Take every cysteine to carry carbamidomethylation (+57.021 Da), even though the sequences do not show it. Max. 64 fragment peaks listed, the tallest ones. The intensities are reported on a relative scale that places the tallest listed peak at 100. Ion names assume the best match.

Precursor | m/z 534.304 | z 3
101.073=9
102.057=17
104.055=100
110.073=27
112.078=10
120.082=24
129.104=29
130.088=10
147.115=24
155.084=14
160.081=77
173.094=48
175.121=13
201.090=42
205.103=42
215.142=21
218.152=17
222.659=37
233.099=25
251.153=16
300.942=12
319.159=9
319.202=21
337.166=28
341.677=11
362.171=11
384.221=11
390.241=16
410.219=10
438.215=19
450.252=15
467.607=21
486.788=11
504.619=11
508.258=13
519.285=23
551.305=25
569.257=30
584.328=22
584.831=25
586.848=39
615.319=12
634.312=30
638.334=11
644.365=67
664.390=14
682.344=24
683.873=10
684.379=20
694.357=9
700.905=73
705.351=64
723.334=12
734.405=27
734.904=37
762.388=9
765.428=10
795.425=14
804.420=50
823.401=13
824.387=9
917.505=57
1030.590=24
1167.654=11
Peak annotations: 175.121 y1 | 222.659 y3^2 | 486.788 y8^2 | 586.848 y10^2 | 644.365 y11^2 | 700.905 y12^2 | 467.607 y12^3 | 765.428 y13^2 | 201.090 b2 | 173.094 a2 | 102.057 immonium E
Top hit: AEIDSLKVEGDLRR
Confidence in the match: low
Other candidates: AEIDSIKVEGDLRR [low]
Measured neutral mass: 1599.890 Da
Probable second peptide in the scan: MTAQHILVADEATAK, charge 3, m/z 533.62; its peaks: 147.115 y1 | 218.152 y2 | 233.099 b2 | 319.202 y3 | 390.241 y4 | 519.285 y5 | 569.257 b5 | 634.312 y6 | 682.344 b6 | 705.351 y7 | 795.425 b7 | 804.420 y8 | 917.505 y9 | 1030.590 y10 | 1167.654 y11

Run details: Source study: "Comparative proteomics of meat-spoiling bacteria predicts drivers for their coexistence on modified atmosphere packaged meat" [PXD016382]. The peptides come from proteins digested with trypsin. Setup: Q Exactive HF-X, HCD.